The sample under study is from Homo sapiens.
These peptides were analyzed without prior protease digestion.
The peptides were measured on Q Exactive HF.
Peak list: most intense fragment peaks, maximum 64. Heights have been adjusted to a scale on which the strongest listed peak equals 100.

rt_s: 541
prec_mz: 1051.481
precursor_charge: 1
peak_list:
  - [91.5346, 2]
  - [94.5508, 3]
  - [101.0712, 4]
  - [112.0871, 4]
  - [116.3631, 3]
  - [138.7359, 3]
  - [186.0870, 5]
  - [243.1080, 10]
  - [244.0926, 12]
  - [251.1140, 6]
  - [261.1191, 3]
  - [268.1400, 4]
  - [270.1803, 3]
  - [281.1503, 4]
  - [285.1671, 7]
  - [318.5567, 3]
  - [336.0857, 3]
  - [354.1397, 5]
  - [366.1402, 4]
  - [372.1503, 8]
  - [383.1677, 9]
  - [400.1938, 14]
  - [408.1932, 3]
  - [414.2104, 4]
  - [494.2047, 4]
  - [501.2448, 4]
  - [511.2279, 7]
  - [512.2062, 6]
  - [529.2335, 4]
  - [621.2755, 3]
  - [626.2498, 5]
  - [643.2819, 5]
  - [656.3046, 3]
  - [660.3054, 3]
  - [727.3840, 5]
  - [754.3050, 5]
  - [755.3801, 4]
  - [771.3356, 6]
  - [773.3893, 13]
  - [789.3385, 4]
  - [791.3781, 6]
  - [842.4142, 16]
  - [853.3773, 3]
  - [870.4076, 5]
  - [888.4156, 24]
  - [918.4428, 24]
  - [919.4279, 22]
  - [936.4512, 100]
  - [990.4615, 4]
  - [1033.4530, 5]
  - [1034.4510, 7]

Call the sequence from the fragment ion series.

Precursor m/z 1051.481, charge 1+, neutral mass 1050.474 Da.

Here is the b series, read from the N-terminus and starting from a proton (1.007):
b2 244.0926: +243.0853 = possibly D + Q, or E + N, or G + W
b3 400.1938: +156.1012 = R
b4 529.2335: +129.0397 = E
b? 643.2819: +114.0484 = a mass that would fit N, or G + G
b? 771.3356: +128.0537 = Q
b? 870.4076: +99.0720 = V
Between the last b ion and the whole peptide (MH+ - H2O): 163.06 = Y

From these steps alone: [gap 243.0853]RE[gap 114.0484]QVY.

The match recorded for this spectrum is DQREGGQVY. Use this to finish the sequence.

243.0853 = DQ (calculated 243.086)
114.0484 = GG (calculated 114.043)
Total: 1050.473 Da calculated, 1050.474 Da from the precursor.

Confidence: 0.99
Assignments:
* 101.0712 = immonium Q
* 112.0871 = immonium R-NH3
* 186.0870 = internal GQ
* 243.1080 = internal GGQ
* 244.0926 = b2
* 281.1503 = y2
* 285.1671 = internal QR
* 372.1503 = internal EGGQ
* 400.1938 = b3
* 414.2104 = internal QRE
* 501.2448 = a4
* 511.2279 = b4-H2O
* 512.2062 = b4-NH3
* 529.2335 = b4
* 626.2498 = b6-NH3
* 643.2819 = b6
* 754.3050 = b7-NH3
* 771.3356 = b7
* 791.3781 = y7-NH3
* 842.4142 = a8
* 853.3773 = b8-NH3
* 870.4076 = b8
* 918.4428 = y8-H2O
* 919.4279 = y8-NH3
* 936.4512 = y8
* 1034.4510 = prec-NH3